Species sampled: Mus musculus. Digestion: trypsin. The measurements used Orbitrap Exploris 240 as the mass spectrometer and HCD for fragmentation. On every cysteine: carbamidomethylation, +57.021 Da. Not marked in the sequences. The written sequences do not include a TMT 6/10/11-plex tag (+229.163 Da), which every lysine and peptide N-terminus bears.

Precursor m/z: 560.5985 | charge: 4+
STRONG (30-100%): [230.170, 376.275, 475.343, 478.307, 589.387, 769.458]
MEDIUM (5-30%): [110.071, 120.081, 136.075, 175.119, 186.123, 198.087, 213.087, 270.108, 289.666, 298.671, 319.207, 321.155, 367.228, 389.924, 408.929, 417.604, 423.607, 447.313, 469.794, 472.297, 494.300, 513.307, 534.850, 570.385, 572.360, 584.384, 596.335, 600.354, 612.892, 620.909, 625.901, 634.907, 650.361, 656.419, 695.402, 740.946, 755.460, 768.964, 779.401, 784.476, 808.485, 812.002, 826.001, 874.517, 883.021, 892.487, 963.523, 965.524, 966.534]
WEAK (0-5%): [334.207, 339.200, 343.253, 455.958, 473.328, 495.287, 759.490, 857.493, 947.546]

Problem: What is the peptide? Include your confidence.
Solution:
  RKPDIVTPN(+0.98)GLNVK (confidence 99%)

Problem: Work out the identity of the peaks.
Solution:
* 376.275 = y1
* 769.458 = b10^2
* 478.307 = b4^2
* 589.387 = y3
* 230.170 = tag ion
* 475.343 = y2
* 634.907 = b7^2
* 625.901 = b7-18^2
* 740.946 = b9^2
* 584.384 = b6^2
* 319.207 = b4^3
* 572.360 = y3-17
* 494.300 = b9^3
* 534.850 = b5^2
* 883.021 = b12^2
* 826.001 = b11^2
* 469.794 = b4-17^2
* 513.307 = b10^3
* 213.087 = internal-PD
* 423.607 = b7^3
* 389.924 = b6^3
* 270.108 = internal-PN(+0.98)G
* 874.517 = y6
* 759.490 = y5
* 455.958 = b8^3
* 857.493 = y6-17